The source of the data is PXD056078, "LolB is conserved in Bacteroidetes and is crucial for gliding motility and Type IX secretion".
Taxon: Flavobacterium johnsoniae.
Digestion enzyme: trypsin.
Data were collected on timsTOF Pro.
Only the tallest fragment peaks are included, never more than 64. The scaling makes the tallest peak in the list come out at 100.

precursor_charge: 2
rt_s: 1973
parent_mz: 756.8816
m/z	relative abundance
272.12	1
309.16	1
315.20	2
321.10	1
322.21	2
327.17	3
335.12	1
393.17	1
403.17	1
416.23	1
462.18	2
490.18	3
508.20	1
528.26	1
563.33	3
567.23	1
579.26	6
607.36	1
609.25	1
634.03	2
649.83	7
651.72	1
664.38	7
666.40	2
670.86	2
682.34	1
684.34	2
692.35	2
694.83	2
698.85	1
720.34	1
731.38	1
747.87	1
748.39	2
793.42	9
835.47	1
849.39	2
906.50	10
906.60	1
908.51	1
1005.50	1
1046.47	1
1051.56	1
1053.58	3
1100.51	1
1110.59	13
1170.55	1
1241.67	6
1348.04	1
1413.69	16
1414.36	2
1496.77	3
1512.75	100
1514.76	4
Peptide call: VN[+0.9840]GMGFIETPYRK
Reliability: confident
Modified residues: deamidation on N2 | Calculated monoisotopic mass: 1511.7443 Da | Precursor mass error: +2.9 ppm | Cleavages seen: 9 of 12 | Protein match: DNA-directed RNA polymerase subunit beta (rpoB, A5FIJ3) | Precursor neutral mass: 1511.749 Da
Peak assignments:
  563.33 y4
  664.38 y5
  793.42 y6
  906.50 y7
  1053.58 y8
  1110.59 y9
  649.83 y11²⁺
  1413.69 y12
  272.12 b3
  403.17 b4
  720.34 b7
  849.39 b8
  692.35 a7
  747.87 precursor-H2O²⁺
  1512.75 precursor